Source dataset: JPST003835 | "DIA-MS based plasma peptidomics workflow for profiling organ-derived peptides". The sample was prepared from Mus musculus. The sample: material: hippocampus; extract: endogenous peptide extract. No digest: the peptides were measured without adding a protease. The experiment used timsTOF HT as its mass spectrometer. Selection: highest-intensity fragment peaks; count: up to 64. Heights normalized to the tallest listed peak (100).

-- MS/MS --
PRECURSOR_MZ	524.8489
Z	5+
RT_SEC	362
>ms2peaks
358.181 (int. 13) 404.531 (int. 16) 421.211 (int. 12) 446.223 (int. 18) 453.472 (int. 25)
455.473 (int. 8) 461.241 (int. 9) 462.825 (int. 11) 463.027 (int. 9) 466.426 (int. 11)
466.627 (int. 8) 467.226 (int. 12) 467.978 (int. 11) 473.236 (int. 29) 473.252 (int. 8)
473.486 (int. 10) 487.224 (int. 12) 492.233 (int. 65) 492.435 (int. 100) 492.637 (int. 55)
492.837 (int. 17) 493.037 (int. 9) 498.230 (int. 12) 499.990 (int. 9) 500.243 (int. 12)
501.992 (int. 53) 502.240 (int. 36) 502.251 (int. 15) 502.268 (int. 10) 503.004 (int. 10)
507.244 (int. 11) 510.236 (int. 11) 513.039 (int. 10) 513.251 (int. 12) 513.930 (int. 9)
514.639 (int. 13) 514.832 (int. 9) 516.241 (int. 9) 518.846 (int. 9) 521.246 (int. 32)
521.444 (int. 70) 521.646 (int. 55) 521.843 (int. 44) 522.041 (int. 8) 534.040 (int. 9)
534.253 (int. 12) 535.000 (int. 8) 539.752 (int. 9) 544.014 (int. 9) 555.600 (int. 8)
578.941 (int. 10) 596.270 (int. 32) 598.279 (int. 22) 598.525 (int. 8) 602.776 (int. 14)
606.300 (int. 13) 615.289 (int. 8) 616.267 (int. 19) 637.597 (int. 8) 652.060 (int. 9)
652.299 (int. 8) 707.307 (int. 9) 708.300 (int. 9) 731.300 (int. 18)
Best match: GRGSEEDRAPRPRSEESQEREY
Probability correct: 90%
PTMs: none | Molecular formula: C104H166N38O42 | Theoretical neutral mass: 2619.2022 Da | Matched intensity: 30% | Bonds covered: 7 of 21 | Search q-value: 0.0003 | Taxon: Mus musculus | Stretches of unproven order: G1-S4, R8-R11, P12-Q18, R20-Y22
Annotation:
* 521.444 = p-NH3^5
* 521.646 = p-NH3^5 isotope
* 521.843 = p-NH3^5 2nd isotope
* 521.246 = p-H2O^5
* 596.270 = y4
* 616.267 = b6
* 731.300 = b7
* 404.531 = b11+++
* 358.181 = b4
* 606.300 = b11++
* 467.226 = y3
* 487.224 = b5
* 707.307 = y5-NH3
* 522.041 = p-NH3^5 3rd isotope